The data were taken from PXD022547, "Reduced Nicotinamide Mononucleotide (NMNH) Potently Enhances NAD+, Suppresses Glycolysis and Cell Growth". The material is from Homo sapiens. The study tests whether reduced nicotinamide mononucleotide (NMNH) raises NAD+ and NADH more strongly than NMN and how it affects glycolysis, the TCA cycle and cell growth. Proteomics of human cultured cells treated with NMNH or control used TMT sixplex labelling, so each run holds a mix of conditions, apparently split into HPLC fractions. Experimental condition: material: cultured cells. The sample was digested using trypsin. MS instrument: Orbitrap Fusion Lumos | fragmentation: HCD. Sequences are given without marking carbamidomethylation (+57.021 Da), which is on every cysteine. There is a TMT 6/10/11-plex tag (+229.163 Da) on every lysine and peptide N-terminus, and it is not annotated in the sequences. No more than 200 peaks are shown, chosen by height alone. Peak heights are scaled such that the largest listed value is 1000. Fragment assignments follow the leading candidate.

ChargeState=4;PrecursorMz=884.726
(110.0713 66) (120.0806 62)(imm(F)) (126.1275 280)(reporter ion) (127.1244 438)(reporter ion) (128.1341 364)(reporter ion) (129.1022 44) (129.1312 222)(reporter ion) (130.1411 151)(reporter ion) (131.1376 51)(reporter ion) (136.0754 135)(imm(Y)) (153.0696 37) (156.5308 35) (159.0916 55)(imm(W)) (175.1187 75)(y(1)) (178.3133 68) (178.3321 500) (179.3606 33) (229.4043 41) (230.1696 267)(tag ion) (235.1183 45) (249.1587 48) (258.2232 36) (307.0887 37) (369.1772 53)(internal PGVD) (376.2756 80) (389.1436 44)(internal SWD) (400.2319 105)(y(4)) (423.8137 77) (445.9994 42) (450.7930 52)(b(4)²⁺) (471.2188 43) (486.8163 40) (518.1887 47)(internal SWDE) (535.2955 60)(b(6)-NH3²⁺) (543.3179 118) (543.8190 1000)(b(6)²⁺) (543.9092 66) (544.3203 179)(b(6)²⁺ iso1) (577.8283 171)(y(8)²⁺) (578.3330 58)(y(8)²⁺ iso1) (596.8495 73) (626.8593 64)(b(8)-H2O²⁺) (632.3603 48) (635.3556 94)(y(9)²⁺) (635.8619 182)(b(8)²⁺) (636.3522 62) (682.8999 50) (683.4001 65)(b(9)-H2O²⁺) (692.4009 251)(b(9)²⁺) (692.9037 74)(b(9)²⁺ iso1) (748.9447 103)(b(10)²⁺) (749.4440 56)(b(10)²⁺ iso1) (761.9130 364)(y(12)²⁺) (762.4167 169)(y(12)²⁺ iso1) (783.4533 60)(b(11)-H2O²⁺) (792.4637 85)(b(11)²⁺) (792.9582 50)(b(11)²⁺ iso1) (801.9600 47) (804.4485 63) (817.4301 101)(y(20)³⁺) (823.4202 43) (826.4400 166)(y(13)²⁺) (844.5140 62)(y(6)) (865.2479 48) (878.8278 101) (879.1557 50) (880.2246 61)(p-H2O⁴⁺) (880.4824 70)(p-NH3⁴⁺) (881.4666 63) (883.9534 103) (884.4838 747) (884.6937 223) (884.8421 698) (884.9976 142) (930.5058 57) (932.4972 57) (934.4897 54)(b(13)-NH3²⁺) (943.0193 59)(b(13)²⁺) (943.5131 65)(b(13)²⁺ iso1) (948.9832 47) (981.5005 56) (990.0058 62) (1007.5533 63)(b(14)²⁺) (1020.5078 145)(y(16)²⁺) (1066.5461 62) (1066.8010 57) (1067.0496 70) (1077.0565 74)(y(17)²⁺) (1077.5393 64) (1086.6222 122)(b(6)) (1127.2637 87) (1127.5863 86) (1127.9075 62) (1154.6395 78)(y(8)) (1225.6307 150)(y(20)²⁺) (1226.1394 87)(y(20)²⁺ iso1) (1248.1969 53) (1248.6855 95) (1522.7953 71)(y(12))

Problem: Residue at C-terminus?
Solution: Arginine [R].

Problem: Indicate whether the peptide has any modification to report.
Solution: No.

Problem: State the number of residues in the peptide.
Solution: 26 residues long.

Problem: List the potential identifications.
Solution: AKQNADPSLISWDEPGVDFYSKPAGR (prob. 99%)

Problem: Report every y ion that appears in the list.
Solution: y1, y4, y6, y8, y9, y12, y13, y16, y17 and y20.

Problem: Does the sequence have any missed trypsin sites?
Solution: Count: 1. Location: after K2.

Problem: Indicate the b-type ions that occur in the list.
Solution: b4, b6, b8, b9, b10, b11, b13 and b14.